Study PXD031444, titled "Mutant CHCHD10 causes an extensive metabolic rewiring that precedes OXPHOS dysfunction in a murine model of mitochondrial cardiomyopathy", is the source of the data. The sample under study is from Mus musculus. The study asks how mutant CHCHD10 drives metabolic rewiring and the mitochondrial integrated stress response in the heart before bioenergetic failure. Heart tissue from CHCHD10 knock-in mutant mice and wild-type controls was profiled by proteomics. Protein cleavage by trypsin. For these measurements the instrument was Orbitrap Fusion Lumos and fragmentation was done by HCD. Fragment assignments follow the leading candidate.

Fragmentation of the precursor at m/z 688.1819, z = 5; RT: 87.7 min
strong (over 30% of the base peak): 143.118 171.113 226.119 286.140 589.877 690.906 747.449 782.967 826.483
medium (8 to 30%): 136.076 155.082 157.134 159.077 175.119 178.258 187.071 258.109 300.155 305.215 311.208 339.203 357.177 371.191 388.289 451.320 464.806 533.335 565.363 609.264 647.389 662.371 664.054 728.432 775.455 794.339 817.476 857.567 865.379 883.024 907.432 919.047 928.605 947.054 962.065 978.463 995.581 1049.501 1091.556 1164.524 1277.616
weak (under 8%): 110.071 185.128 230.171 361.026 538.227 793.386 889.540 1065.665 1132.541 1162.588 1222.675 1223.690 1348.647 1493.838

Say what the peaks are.
110.07 imm. H; 143.12 a2; 155.08 int. PG; 157.13 int. AL-CO; 159.08 int. SA; 171.11 b2; 175.12 y1; 185.13 int. AL; 187.07 int. AD; 226.12 int. PGA; 258.11 int. ADA; 286.14 b3; 300.16 int. DAL; 305.22 whole tag; 339.20 int. LPGA; 357.18 b4; 371.19 int. ADAL; 464.81 y5^2+; 533.34 y6^2+; 589.88 y7^2+; 647.39 y8^2+; 664.05 y16^3+; 690.91 y9^2+; 747.45 y10^2+; 782.97 y11^2+; 817.48 y12-H2O^2+; 826.48 y12^2+; 857.57 y4; 883.02 y13^2+; 928.61 y5; 947.05 y15^2+; 995.58 y16^2+; 1065.67 y6; 1223.69 y20^2+

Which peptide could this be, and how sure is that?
{"VADALANAAGHLDDLPGALSALSDLHAHK[TMTpro]LR": "99%"}

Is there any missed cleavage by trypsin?
1 missed, following K29.

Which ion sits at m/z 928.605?
The ion y5 gives the peak at m/z 928.605; it corresponds to the last 5 residues (AHKLR), charge 1+.

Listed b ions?
b2, b3 and b4.